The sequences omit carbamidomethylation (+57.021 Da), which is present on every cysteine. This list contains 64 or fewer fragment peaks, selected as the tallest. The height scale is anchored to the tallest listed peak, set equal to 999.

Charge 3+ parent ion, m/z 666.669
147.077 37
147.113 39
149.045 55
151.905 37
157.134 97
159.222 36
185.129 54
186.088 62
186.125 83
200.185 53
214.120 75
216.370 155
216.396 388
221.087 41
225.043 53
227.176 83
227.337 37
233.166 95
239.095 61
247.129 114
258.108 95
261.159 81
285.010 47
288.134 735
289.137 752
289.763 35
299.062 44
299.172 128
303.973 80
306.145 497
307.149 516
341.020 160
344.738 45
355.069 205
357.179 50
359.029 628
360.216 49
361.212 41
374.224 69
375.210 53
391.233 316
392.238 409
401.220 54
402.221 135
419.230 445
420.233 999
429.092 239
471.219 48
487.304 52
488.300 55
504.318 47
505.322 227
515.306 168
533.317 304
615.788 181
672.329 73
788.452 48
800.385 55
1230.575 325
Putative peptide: IANVEQIPFDASSLHDNK, probability 90%
Modified residues: none
Chemical formula: C87H136N24O30
Theoretical neutral mass: 1996.9854 Da
Intensity explained: 11%
Protein's organism: Danio rerio
Ion assignments: y1 (147.11), y2 (261.16), y6^2+ (357.18), y7 (800.39), y11 (1230.58), y11^2+ (615.79), y12^2+ (672.33), b2 (185.13), b3 (299.17), a2 (157.13)

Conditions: Species: Danio rerio. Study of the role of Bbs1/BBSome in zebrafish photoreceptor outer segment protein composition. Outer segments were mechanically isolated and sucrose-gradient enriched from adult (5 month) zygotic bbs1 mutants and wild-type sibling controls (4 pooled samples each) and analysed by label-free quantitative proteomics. Experimental condition: material: photoreceptor outer segments (retina); genotype: bbs1 knockout; time: adult, 5 months; extract: sucrose gradient enriched outer segments. The proteins were cleaved with trypsin. The measurements used Q Exactive HF as the mass spectrometer and HCD for fragmentation.